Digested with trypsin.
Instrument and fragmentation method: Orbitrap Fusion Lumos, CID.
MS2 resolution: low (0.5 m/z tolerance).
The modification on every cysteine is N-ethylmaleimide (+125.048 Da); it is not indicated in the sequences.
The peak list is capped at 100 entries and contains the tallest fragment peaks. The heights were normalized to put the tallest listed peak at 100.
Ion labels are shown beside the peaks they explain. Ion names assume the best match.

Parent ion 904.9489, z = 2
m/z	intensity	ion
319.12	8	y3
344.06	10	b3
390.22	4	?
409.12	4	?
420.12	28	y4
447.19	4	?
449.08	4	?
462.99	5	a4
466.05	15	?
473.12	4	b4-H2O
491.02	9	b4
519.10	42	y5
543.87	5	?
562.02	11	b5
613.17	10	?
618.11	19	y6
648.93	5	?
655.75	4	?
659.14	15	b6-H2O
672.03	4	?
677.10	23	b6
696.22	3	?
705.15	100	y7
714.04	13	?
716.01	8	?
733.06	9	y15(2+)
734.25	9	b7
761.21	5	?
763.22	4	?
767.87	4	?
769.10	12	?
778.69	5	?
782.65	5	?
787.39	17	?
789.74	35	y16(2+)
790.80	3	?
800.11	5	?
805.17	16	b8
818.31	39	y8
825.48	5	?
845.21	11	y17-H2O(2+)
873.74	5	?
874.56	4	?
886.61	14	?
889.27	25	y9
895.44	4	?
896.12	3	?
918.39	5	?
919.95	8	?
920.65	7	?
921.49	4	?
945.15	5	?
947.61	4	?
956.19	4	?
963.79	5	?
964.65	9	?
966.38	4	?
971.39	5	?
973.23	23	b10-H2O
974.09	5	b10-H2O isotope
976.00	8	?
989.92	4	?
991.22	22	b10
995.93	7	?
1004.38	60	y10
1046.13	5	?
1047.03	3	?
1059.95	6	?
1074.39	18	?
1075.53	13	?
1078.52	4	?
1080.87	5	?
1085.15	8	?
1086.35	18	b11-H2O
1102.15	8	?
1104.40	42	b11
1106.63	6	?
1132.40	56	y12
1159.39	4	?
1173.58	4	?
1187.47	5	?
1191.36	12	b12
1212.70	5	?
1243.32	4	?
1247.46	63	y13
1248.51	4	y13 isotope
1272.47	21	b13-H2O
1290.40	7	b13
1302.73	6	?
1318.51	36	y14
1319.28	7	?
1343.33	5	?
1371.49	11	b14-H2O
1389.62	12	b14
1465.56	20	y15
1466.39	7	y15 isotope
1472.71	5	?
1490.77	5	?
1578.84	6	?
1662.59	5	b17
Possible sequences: {"TELFADGADAISVVTGDK": "99%"}
Elemental formula: C78H125N19O30
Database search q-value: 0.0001